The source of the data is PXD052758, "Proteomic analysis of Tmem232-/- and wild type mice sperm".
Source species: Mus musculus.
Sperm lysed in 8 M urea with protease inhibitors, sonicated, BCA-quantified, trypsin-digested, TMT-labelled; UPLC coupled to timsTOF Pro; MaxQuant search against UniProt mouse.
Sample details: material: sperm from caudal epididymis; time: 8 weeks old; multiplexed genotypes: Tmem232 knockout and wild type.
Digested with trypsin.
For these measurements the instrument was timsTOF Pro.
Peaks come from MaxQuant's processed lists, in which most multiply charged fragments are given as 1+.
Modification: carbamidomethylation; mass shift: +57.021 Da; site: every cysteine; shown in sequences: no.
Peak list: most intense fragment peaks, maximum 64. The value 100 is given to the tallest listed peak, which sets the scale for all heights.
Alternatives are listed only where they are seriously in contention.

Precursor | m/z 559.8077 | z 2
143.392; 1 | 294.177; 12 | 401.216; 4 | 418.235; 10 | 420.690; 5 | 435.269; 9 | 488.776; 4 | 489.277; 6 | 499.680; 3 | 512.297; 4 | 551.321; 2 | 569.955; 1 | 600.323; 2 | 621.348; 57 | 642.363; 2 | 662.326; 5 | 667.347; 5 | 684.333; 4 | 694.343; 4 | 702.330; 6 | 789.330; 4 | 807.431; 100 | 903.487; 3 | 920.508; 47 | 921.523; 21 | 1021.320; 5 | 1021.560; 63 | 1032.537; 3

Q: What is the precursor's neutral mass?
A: 1117.601 Da, from (m/z − 1.00728) × 2.

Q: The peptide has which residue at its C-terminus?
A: Arginine (R)

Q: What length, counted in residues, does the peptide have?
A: 8 residues in total.

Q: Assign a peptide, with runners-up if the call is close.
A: PTIWWLFR
Reliability: near certain, 99%

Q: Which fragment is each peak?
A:
  435.269 y3
  621.348 y4
  807.431 y5
  920.508 y6
  1021.560 y7
  903.487 y6-NH3
  294.177 b3-H2O
  401.216 TIW internal